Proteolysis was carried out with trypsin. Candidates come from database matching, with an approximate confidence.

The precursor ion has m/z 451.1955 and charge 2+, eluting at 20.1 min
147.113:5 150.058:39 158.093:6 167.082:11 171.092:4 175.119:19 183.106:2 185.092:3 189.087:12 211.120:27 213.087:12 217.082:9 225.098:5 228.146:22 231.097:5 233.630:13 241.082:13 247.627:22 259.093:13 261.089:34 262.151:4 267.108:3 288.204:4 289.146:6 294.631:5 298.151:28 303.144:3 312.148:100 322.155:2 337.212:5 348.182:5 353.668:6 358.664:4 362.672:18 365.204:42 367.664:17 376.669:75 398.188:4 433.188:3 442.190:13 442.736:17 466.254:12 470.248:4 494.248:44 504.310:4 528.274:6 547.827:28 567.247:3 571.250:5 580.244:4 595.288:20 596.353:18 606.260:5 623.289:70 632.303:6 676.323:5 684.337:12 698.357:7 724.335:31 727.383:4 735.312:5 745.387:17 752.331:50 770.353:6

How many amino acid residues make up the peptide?
Number of residues: 7.

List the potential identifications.
ARHEEEM
Probability correct: 90%
Not ruled out: nothing close

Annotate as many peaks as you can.
150.058 is y1, 228.146 is b2, 365.204 is b3, 494.248 is b4, 247.627 is b4++, 623.289 is b5, 312.148 is b5++, 752.331 is b6, 376.669 is b6++, 261.089 is y2-H2O, 211.120 is b2-NH3, 606.260 is b5-NH3, 303.144 is b5-H2O++, 735.312 is b6-NH3, 367.664 is b6-H2O++, 337.212 is a3, 466.254 is a4, 724.335 is a6, 442.190 is precursor-H2O++, 231.097 is int. EE-CO, 241.082 is int. EE-H2O, 259.093 is int. EE, 267.108 is int. HE

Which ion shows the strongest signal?
That peak, m/z 312.148, is b5++: the first 5 residues (ARHEE), charge 2+.

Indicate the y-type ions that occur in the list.
y1.